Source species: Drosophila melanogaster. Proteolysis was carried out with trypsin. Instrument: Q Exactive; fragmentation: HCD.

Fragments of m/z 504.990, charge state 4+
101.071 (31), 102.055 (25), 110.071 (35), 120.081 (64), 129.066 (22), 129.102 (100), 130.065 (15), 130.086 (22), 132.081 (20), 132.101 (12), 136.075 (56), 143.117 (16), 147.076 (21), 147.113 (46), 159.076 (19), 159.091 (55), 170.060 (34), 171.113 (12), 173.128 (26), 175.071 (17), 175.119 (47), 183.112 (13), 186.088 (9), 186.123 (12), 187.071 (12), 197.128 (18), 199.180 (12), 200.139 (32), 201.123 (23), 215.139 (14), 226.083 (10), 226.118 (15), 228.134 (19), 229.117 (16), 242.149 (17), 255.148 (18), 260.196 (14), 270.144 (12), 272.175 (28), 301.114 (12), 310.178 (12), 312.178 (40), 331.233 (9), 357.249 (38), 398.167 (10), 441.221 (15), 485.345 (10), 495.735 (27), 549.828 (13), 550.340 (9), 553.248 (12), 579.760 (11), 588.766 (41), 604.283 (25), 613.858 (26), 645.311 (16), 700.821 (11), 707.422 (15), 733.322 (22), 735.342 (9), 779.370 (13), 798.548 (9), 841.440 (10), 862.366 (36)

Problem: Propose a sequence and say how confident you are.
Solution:
* WLDANQLADKEEYEHR: 99%

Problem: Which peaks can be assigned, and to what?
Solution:
  136.075 imm. Y
  159.091 imm. W
  175.119 y1
  588.766 y9^2
  312.178 y2
  862.366 y6
  110.071 imm. H
  101.071 imm. Q
  272.175 a2
  495.735 y7^2
  604.283 y4
  102.055 imm. E
  733.322 y5
  645.311 y10^2
  441.221 y3
  301.114 int(DAN)
  553.248 y8^2
  700.821 y11-NH3^2
  579.760 y9-H2O^2

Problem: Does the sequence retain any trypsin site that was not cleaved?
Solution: Missed sites: 1, after K10.

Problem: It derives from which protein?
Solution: Heat shock 70 kDa protein cognate 4 (Hsc70-4, P11147), residues 580 to 595.